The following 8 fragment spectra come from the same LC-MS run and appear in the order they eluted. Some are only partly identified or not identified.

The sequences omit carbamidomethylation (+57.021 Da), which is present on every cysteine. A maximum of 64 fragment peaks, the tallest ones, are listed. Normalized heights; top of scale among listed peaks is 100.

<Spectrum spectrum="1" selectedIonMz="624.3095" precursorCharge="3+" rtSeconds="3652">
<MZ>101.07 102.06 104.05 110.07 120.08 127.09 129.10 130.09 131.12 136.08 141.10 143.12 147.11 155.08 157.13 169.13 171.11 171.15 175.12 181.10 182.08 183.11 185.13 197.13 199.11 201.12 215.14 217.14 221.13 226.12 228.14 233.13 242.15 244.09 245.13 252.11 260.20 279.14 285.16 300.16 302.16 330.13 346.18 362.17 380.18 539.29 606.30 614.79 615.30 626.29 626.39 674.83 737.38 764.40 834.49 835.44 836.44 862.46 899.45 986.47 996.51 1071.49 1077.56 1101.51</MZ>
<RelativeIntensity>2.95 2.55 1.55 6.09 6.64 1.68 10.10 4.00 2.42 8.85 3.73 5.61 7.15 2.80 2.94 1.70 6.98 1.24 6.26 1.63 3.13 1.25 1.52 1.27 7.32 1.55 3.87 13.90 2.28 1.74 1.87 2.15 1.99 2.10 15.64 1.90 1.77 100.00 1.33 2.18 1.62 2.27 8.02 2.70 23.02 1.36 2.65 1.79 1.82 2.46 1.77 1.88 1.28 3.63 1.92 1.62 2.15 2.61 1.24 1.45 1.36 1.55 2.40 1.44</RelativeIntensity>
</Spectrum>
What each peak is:
* 147.11 = y1 +K
* 899.45 = y7
* 986.47 = y8 +S
* 1101.51 = y9 +D
* 242.15 = b2 +LQ
* 129.10 = y1-H2O
* 130.09 = y1-NH3
* 101.07 = Imm-Q
* 110.07 = Imm-H
* 120.08 = Imm-F
Putative IDs: {"LQDDVVVDSPQFHQDK with an M+1 precursor": 0.80, "something unlisted": 0.20}

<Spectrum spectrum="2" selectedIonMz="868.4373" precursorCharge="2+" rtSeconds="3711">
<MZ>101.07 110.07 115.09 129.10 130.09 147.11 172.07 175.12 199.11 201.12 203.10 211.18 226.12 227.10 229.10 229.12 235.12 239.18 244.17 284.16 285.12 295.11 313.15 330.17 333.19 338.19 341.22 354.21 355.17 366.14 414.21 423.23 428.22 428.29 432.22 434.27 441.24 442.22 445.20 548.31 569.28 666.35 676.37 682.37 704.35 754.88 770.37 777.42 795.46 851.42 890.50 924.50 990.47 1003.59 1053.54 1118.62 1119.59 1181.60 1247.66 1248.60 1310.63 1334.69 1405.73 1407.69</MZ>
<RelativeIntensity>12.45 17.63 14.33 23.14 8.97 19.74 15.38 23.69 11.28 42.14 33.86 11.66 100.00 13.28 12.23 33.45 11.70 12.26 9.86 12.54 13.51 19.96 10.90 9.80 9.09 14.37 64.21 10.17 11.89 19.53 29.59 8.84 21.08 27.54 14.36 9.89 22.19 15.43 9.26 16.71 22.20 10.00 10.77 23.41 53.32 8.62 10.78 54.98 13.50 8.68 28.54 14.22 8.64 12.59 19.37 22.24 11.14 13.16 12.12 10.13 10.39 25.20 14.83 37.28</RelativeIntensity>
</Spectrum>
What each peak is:
* 147.11 = y1 +K
* 434.27 = y4 +SSL
* 548.31 = y5 +N
* 676.37 = y6 +Q
* 777.42 = y7 +T
* 890.50 = y8 +I
* 1003.59 = y9 +L
* 1118.62 = y10 +D
* 1247.66 = y11 +E
* 1334.69 = y12 +S
* 1405.73 = y13 +A
* 172.07 = b2 +GN
* 229.10 = b3 +G
* 129.10 = y1-H2O
* 130.09 = y1-NH3
* 445.20 = int. SEDL
* 101.07 = Imm-Q
Putative IDs: {"GNGTASEDLITQNSSLK with an M+1 precursor": 0.99}
Elemental formula: C70H119N21O30 | Monoisotopic mass: 1733.8432 Da | Order not fixed by the main ion series: G1-N2, S14-L16

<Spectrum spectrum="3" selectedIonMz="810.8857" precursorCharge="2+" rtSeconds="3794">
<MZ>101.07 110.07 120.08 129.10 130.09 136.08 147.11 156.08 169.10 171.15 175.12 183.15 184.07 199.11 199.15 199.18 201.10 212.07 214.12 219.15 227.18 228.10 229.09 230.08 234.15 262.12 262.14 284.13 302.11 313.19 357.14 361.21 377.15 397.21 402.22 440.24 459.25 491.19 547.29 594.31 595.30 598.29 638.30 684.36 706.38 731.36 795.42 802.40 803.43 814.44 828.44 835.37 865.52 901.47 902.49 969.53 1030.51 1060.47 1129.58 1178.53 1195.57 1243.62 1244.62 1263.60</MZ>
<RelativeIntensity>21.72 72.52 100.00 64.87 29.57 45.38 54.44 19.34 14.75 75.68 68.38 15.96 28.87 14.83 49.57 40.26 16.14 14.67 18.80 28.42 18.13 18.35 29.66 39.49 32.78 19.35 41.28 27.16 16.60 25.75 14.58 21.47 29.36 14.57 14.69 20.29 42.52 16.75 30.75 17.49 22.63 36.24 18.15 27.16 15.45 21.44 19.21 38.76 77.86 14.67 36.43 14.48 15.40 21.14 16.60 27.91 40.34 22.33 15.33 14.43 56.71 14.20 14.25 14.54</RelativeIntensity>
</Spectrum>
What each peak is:
* 175.12 = y1 +R
* 594.31 = y5
* 731.36 = y6 +H
* 802.40 = y7 +A
* 901.47 = y8 +V
* 1030.51 = y9 +E
* 1129.58 = y10 +V
* 1243.62 = y11 +N
* 230.08 = b2 +ND
* 377.15 = b3 +F
* 491.19 = b4 +N
* 212.07 = b2-H2O
* 110.07 = Imm-H
* 120.08 = Imm-F
* 1244.62 = y11 iso1
Putative IDs: {"NDFNVEVAHGNFTR with an M+1 precursor": 0.99}
Elemental formula: C70H102N22O23 | Monoisotopic mass: 1618.7488 Da | Order not fixed by the main ion series: N1-D2, G10-T13

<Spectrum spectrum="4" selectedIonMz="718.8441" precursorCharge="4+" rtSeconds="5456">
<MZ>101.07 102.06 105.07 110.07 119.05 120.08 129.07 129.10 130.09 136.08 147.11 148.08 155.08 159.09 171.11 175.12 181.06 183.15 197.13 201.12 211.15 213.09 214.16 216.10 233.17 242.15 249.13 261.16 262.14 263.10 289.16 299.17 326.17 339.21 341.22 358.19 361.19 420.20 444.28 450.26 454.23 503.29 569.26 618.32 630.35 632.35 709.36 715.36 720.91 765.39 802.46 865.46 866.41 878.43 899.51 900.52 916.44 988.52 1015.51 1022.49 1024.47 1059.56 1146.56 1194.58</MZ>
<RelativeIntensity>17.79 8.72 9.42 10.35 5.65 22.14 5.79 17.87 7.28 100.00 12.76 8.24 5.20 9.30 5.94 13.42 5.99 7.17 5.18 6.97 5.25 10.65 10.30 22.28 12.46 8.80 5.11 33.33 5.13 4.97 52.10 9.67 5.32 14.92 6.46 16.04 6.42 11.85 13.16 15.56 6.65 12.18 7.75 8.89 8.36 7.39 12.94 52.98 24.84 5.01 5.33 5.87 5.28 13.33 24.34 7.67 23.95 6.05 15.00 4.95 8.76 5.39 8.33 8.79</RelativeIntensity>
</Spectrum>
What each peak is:
* 147.11 = y1 +K
* 262.14 = y2 +D
* 503.29 = y4 +LQ
* 618.32 = y5 +D
* 715.36 = y6 +P
* 358.19 = y6++
* 878.43 = y7 +Y
* 129.10 = y1-H2O
* 130.09 = y1-NH3
* 765.39 = b13-H2O++
* 101.07 = a1
* 326.17 = int. PDL
* 454.23 = int. PDLQ
* 569.26 = int. PDLQD
* 102.06 = Imm-E
* 110.07 = Imm-H
* 120.08 = Imm-F
* 136.08 = Imm-Y
* 159.09 = Imm-W
Putative IDs: {"QMLHGFWASKPTYTESQYPDLQDK with an M+2 precursor": 0.55, "Q[Deamidated]MLHGFWASKPTYTESQYPDLQDK with an M+1 precursor": 0.20, "QMLHGFWASKPTYTESQ[Deamidated]YPDLQDK with an M+1 precursor": 0.10}
A deamidated peptide is hard to tell from a heavier isotope of the unmodified one.

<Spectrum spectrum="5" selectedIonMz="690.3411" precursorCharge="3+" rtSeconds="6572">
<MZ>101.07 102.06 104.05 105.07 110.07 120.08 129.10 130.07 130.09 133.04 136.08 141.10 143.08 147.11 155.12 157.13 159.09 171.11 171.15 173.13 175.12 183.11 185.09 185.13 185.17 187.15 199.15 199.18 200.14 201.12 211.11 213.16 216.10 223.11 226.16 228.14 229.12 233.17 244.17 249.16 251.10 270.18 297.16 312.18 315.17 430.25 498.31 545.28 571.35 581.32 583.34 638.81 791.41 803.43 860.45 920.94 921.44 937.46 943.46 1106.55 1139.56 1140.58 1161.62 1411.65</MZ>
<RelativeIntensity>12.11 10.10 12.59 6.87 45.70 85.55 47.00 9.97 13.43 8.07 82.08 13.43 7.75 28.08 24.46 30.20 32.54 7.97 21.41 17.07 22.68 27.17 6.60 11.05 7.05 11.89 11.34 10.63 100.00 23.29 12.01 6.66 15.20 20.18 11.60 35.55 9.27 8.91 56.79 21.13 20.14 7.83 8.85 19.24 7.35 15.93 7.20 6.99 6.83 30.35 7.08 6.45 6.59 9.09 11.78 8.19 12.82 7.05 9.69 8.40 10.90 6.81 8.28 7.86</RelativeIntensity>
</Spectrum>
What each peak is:
* 147.11 = y1 +K
* 244.17 = y2 +P
* 430.25 = y3 +W
* 545.28 = y4 +D
* 791.41 = y6 +FV
* 1139.56 = y9 +GYQ
* 638.81 = y10++ +H
* 920.94 = y15++
* 228.14 = b2 +NL
* 315.17 = b3 +S
* 129.10 = y1-H2O
* 130.09 = y1-NH3
* 226.16 = y2-H2O
* 211.11 = b2-NH3
* 297.16 = b3-H2O
* 200.14 = a2
* 173.13 = int. LS-CO
* 183.11 = int. LS-H2O
* 201.12 = int. LS
* 223.11 = int. SY-CO
* 251.10 = int. SY
* 101.07 = Imm-Q
* 110.07 = Imm-H
* 120.08 = Imm-F
* 136.08 = Imm-Y
* 159.09 = Imm-W
* 921.44 = y15++ iso1
Putative IDs: {"NLSYINSHGYQFVDWPK with an M+1 precursor": 0.98}
Elemental formula: C97H134N24O27 | Monoisotopic mass: 2066.9850 Da | Order not fixed by the main ion series: N1-L2, Y4-S7, G9-Q11, F12-V13

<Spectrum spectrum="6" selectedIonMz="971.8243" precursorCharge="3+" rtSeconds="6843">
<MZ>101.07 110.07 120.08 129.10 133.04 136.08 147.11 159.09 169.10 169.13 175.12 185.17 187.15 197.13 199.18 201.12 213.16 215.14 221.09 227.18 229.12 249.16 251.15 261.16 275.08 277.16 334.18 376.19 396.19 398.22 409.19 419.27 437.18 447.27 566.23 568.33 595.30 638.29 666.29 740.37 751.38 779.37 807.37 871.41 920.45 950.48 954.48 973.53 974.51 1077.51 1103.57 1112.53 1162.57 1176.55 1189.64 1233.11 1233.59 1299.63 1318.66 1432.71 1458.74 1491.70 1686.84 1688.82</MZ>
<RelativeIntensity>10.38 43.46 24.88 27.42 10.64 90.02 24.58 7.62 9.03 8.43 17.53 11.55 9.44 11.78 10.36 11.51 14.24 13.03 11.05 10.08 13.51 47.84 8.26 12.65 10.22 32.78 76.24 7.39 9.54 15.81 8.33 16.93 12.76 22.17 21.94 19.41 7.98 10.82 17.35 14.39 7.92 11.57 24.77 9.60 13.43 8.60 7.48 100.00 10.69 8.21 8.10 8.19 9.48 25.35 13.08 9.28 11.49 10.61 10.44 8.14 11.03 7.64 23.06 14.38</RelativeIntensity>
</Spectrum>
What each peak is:
* 147.11 = y1 +K
* 261.16 = y2 +N
* 398.22 = y3 +H
* 568.33 = y5 +GI
* 740.37 = y7 +GD
* 871.41 = y8 +M
* 1686.84 = y15
* 1176.55 = y21++
* 1233.11 = y22++ +I
* 277.16 = b2 +LY
* 334.18 = b3 +G
* 447.27 = b4 +L
* 129.10 = y1-H2O
* 249.16 = a2
* 419.27 = a4
* 169.13 = int. PV-CO
* 187.15 = int. TL-CO
* 197.13 = int. PV
* 199.18 = int. LI-CO
* 201.12 = int. DL-CO
* 215.14 = int. TL
* 221.09 = int. YG
* 227.18 = int. LI
* 229.12 = int. DL
* 251.15 = int. LH
* 101.07 = Imm-Q
* 110.07 = Imm-H
* 136.08 = Imm-Y
Putative IDs: {"LYGLIGQDDLHPVYNTLQMGDGIHNK with an M+2 precursor": 0.90}
Elemental formula: C129H199N35O40S | Monoisotopic mass: 2910.4334 Da | Order not fixed by the main ion series: L1-Y2, G6-H11, P12-Q18, G20-D21, G22-I23

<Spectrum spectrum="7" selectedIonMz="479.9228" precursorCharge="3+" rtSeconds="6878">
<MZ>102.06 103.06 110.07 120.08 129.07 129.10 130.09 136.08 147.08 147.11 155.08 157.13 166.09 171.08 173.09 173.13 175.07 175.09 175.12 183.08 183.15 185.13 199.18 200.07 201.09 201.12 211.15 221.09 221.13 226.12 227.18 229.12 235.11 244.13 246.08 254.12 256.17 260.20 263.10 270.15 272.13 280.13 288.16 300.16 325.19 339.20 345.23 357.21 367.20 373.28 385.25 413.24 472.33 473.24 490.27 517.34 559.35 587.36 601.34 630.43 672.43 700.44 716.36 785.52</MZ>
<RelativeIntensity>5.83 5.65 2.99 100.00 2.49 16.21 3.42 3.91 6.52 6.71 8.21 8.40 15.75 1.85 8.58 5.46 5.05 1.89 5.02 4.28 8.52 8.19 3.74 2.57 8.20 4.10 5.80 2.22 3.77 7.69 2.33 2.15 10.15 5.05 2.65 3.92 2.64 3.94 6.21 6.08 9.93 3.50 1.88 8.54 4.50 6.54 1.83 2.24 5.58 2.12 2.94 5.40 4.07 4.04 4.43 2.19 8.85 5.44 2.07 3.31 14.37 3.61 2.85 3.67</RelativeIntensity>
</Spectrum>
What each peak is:
* 166.09 = y1 +F
* 280.13 = y2 +N
* 490.27 = y4 +PI
* 367.20 = y6++ +DK
* 201.09 = b2 +EA
* 272.13 = b3 +A
* 263.10 = y2-NH3
* 473.24 = y4-NH3
* 601.34 = y5-NH3
* 716.36 = y6-NH3
* 183.08 = b2-H2O
* 254.12 = b3-H2O
* 102.06 = a1
* 173.09 = a2
* 244.13 = a3
* 157.13 = int. AL-CO
* 183.15 = int. PI-CO
* 185.13 = int. AL
* 211.15 = int. PI
* 256.17 = int. AAL
* 325.19 = int. PIN
* 357.21 = int. ALAT
* 120.08 = Imm-F
Putative IDs: {"EAALATFDKPINF with an M+1 precursor": 0.99}
Elemental formula: C67H101N15O20 | Monoisotopic mass: 1435.7347 Da | Order not fixed by the main ion series: E1-A2, L4-F7, D8-K9, P10-I11

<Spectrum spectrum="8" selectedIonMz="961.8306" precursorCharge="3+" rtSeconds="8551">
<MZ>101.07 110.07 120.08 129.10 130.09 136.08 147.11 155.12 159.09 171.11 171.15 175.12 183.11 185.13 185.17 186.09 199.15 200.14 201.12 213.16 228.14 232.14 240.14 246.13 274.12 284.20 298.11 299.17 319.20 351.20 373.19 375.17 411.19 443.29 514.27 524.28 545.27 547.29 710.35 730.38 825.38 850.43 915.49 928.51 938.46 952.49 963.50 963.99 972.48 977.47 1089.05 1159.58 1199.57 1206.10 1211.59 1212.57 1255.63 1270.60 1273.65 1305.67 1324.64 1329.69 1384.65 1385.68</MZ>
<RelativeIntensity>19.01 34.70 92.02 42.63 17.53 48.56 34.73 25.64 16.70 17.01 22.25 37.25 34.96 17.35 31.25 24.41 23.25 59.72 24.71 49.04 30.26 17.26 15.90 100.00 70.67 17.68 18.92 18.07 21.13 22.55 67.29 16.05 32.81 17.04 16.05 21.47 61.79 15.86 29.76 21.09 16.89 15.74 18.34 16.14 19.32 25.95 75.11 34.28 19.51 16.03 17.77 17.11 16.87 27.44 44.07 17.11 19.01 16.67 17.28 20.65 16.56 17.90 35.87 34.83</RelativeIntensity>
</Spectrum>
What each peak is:
* 147.11 = y1 +K
* 319.20 = y3 +TA
* 1089.05 = y18++
* 1206.10 = y20++ +FS
* 1255.63 = y21++ +V
* 274.12 = b2 +CL
* 373.19 = b3 +V
* 129.10 = y1-H2O
* 130.09 = y1-NH3
* 200.14 = y2-H2O
* 201.12 = y2-NH3
* 963.50 = y16-NH3++
* 1273.65 = b21-H2O++
* 1324.64 = b22-NH3++
* 246.13 = a2
* 101.07 = Imm-Q
* 110.07 = Imm-H
* 120.08 = Imm-F
* 136.08 = Imm-Y
Putative IDs: {"CLVVFSPHRPYLLQDDLSFFETAK with an M+1 precursor": 0.65, "something unlisted": 0.35}

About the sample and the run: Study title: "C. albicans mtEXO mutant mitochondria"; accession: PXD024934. The sample was prepared from Candida albicans. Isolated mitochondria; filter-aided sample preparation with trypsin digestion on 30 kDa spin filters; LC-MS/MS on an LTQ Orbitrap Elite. Digestion of the proteins employed trypsin. Setup: LTQ Orbitrap Elite, HCD.